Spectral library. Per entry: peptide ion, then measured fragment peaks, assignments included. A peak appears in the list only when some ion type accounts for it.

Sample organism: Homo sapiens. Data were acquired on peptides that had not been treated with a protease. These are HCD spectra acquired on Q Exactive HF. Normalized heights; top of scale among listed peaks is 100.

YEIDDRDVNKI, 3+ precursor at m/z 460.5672
102.055 3 Imm-E
132.102 5 y1
136.076 100 Imm-Y
201.123 1 int ID-28
229.119 1 int ID
243.146 2 int NK
243.170 1 y2-17
260.197 6 y2
265.119 28 a2
293.113 10 b2
387.163 2 int DDR
421.722 4 y7-17^2
430.236 5 y7^2
479.237 2 y8-17^2
486.230 1 int DRDV
487.749 7 y8^2
535.779 5 y9-17^2
544.292 7 y9^2
599.808 2 y10-18^2
600.311 3 y10-18^2 isotope
608.812 3 y10^2
956.480 2 y8-18
974.493 3 y8
Certainty: confident, 99%